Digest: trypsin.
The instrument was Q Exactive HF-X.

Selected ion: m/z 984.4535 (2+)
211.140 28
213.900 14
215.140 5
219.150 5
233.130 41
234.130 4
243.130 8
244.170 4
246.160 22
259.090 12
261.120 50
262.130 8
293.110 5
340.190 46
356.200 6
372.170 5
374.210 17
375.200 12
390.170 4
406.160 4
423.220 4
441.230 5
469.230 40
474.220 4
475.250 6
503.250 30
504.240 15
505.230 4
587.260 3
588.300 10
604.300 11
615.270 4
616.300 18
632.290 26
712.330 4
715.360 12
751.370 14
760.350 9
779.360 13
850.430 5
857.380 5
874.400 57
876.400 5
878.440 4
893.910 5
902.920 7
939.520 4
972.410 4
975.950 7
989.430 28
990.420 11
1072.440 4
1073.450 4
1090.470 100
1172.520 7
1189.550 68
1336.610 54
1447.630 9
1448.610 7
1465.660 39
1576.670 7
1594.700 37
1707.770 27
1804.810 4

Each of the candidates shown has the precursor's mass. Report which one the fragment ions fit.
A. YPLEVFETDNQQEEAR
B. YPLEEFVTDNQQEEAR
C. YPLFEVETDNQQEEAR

Result: B, YPLEEFVTDNQQEEAR.

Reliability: 0.99
Labelled peaks:
246.160,y2+
375.200,y3+
504.240,y4+
760.350,y6+
874.400,y7+
989.430,y8+
1090.470,y9+
1189.550,y10+
1465.660,y12+
1594.700,y13+
1707.770,y14+
1804.810,y15+
902.920,y15++
261.120,b2+
374.210,b3+
503.250,b4+
632.290,b5+
779.360,b6+
878.440,b7+
1336.610,b11+
615.270,y5-NH3+
857.380,y7-NH3+
972.410,y8-NH3+
1073.450,y9-NH3+
1172.520,y10-NH3+
1448.610,y12-NH3+
893.910,y15-H2O++
356.200,b3-H2O+
1447.630,b12-NH3+
1576.670,b13-NH3+
233.130,a2+
604.300,a5+
751.370,a6+
850.430,a7+
975.950,precursor-NH3++
259.090,internal EE
406.160,internal EEF
469.230,internal PLEE
505.230,internal EEFV
616.300,internal PLEEF